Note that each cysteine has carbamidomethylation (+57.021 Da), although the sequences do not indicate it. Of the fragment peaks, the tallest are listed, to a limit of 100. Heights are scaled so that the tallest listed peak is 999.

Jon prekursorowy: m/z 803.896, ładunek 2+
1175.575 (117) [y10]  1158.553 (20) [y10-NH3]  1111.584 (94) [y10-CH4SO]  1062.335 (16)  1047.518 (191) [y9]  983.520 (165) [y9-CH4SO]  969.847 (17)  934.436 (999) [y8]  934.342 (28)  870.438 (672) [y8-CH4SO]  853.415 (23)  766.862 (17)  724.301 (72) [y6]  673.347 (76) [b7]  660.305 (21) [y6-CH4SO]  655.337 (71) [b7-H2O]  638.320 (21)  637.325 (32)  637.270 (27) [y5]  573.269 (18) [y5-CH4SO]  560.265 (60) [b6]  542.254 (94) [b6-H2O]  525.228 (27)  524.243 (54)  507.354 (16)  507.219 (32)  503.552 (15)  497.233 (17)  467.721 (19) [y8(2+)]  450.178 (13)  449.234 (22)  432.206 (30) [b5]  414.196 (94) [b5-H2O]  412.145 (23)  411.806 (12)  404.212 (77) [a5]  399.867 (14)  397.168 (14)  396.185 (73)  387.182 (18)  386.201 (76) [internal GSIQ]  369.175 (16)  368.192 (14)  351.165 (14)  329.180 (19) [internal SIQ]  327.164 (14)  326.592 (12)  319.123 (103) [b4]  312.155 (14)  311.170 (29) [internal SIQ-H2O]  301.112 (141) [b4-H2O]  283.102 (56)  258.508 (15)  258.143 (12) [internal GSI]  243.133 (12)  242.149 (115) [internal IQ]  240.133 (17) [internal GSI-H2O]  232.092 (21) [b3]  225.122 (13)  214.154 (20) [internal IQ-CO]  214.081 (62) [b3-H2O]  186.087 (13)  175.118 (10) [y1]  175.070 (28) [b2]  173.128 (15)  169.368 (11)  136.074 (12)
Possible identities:
* SSGSIQLPLSNNM(+15.99)SR 99%
PTMs: oxidation on M13
Calculated monoisotopic mass: 1605.7781 Da
Matched intensity: 83%
Backbone bonds with an ion: 9 of 14
Organism: Saccharomyces cerevisiae

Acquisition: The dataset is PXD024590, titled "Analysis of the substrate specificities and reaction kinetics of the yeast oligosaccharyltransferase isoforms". Biological source: Saccharomyces cerevisiae. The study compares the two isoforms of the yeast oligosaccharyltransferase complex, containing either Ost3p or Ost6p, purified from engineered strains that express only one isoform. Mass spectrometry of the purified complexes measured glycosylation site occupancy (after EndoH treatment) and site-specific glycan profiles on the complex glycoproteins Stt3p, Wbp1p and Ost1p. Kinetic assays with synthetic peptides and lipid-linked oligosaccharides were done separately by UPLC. The sample: strain: BY4742 derivative; material: purified oligosaccharyltransferase complex; genotype: OST3 complex only (ost6 deletion, OST3 overexpression, OST4-1D4 tag); extract: tryptic peptides, EndoH deglycosylated. Peptides were generated by digestion with trypsin. Instrument and fragmentation method: Q Exactive, HCD.